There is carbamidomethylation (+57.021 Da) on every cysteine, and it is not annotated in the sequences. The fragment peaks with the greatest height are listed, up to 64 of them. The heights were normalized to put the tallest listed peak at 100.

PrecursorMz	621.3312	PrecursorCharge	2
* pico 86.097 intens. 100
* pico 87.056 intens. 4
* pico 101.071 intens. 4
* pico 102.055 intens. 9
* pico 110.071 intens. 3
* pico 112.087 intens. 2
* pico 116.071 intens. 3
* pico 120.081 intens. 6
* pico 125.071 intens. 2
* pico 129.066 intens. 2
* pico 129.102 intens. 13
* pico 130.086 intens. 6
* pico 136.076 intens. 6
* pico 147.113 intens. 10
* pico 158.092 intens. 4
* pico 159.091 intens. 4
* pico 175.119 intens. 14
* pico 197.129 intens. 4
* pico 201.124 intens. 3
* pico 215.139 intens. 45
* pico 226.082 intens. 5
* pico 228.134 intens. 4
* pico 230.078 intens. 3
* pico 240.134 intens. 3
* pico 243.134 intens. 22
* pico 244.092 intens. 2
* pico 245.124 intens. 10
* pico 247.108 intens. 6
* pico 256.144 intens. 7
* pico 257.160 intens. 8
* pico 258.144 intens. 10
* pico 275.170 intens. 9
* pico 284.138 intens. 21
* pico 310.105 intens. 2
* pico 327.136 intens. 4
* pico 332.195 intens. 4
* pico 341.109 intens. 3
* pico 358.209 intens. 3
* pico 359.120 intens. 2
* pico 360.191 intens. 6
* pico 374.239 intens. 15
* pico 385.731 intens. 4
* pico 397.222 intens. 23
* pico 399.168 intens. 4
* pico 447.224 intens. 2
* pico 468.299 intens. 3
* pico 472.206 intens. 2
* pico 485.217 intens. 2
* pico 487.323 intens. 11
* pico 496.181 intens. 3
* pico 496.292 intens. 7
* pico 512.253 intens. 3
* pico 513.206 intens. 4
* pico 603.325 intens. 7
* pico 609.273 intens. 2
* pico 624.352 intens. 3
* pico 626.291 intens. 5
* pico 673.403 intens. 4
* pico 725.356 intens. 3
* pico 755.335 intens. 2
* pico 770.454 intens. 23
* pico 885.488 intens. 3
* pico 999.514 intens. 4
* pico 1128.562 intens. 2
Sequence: LENDPWLVQK, 0.99
Elemental formula: C57H88N14O17
Mass error: +2.1 ppm
Intensity explained: 77%
Cleavages seen: 9 of 9
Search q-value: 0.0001
Measured neutral mass: 1240.648 Da
Order not shown by the fragments: none
Matched peaks:
m/z 86.097: Imm-L/I
m/z 215.139: a2
m/z 397.222: internal PWL
m/z 770.454: y6
m/z 243.134: b2
m/z 284.138: internal PW
m/z 374.239: y3
m/z 129.102: y1-18
m/z 487.323: y4
m/z 258.144: y2-17
m/z 147.113: y1
m/z 102.055: Imm-E
m/z 275.170: y2
m/z 257.160: y2-18
m/z 256.144: internal PW-28
m/z 496.292: internal PWLV
m/z 130.086: y1-17
m/z 226.082: internal EN-18
m/z 399.168: internal DPW
m/z 159.091: Imm-W
m/z 385.731: y6^2
m/z 673.403: y5
m/z 228.134: internal VQ
m/z 513.206: internal NDPW
m/z 101.071: Imm-Q
m/z 87.056: Imm-N
m/z 341.109: internal END-18
m/z 230.078: internal ND
m/z 624.352: internal PWLVQ
m/z 885.488: y7
m/z 512.253: internal DPWL
m/z 359.120: internal END
m/z 755.335: b6
m/z 244.092: internal EN
m/z 472.206: b4
m/z 1128.562: y9

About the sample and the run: The proteins were cleaved with trypsin. MS2 spectra: HCD, acquired on Q Exactive.